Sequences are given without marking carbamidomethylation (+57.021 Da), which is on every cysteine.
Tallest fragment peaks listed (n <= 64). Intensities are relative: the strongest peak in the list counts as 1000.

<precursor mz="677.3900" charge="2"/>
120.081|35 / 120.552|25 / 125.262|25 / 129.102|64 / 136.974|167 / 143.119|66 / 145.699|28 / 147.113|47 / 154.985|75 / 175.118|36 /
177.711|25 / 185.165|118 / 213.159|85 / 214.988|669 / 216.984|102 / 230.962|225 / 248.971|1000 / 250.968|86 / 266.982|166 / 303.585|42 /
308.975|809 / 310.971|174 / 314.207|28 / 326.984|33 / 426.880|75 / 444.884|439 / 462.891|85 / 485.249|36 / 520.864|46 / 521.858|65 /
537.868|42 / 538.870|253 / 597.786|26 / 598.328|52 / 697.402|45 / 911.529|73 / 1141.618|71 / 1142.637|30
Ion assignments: 147.113 y_1, 485.249 y_4, 598.328 y_5, 697.402 y_6, 911.529 y_8, 1141.618 y_10, 213.159 b_2, 314.207 b_3, 129.102 y_1-H2O, 185.165 a_2
Peptide candidates:
- VLTETLVISNHK (highly likely)
Formula: C60H104N16O19
Calculated mass: 1352.7664 Da
Intensity explained: 11%
Residues whose order the peaks leave open: V1-L2, T5-L6, S9-H11

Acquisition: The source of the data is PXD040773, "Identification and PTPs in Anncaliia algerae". In terms of species, the sample is from Anncaliia algerae. Conditions of this sample: material: purified polar tubes from germinated spores; extract: total extract: 2.5% SDS with 100 mM DTT. Peptides were generated by digestion with trypsin. Run on Q Exactive HF, fragmented with HCD.